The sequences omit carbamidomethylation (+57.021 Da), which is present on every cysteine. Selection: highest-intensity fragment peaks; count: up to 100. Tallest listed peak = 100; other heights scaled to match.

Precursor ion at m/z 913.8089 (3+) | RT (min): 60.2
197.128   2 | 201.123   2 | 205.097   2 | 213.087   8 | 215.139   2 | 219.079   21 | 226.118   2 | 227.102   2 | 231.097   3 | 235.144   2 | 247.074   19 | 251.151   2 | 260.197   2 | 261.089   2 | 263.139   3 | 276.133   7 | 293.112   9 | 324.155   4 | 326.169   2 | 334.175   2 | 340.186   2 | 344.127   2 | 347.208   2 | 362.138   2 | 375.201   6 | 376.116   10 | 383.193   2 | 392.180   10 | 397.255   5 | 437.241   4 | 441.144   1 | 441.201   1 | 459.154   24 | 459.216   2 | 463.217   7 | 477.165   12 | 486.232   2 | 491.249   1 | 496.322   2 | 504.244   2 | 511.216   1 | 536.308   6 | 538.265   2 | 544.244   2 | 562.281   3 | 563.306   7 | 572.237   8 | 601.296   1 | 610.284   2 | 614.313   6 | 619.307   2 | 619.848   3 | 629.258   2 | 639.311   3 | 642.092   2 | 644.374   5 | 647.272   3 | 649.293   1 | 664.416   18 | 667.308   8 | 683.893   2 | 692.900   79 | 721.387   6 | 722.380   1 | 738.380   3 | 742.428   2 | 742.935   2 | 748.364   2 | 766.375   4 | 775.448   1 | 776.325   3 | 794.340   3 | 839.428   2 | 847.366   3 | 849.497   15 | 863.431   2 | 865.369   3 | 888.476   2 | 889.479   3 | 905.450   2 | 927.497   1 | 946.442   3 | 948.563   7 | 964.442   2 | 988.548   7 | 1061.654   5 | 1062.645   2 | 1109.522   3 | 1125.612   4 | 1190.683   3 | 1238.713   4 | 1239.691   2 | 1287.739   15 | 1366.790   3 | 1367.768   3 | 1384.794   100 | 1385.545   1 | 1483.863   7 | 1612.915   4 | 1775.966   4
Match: DMETIGFAVYEVPPELVGQPAVHLK, probability 0.99
Chemical formula: C126H195N29O37S
Calculated monoisotopic mass: 2738.3989 Da
Share of listed intensity explained: 82%
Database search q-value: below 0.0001
From protein: Calpain-1 catalytic subunit (CAPN1, A0A8C0MRY6)
Residues: 438-462
Fragment matches:
197.128 int(VP)
205.097 int(GF)
213.087 int(ET-H2O)
215.139 int(TI)
219.079 a2
226.118 int(QP)
227.102 int(PE)
231.097 int(ET)
235.144 int(VY-CO)
247.074 b2
251.151 int(HL)
260.197 y2
261.089 int(ME)
263.139 int(VY)
276.133 int(GFA)
293.112 int(YE)
324.155 int(PPE)
326.169 int(EVP)
334.175 int(AVY)
340.186 int(PEL)
344.127 int(MET-H2O)
362.138 int(MET)
375.201 int(GFAV)
376.116 b3
392.180 int(VYE)
397.255 y3
437.241 int(PPEL)
459.154 b4-H2O
463.217 int(AVYE)
477.165 b4
491.249 int(VYEV)
496.322 y4
536.308 int(PPELV)
572.237 b5-H2O
629.258 b6-H2O
644.374 y12++
647.272 b6
664.416 y6
683.893 y13-H2O++
692.900 y13++
742.428 y14++
742.935 y14++ iso1
775.448 y7-NH3
776.325 b7-H2O
794.340 b7
847.366 b8-H2O
849.497 y8
865.369 b8
946.442 b9-H2O
948.563 y9
964.442 b9
1061.654 y10
1190.683 y11
1287.739 y12
1366.790 y13-H2O
1367.768 y13-NH3
1384.794 y13
1483.863 y14
1612.915 y15
1775.966 y16

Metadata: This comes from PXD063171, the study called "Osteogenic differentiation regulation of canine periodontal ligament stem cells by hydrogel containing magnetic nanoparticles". The sample derives from Canis lupus lupus. Proteins were cut into peptides with trypsin. Measured on Q Exactive.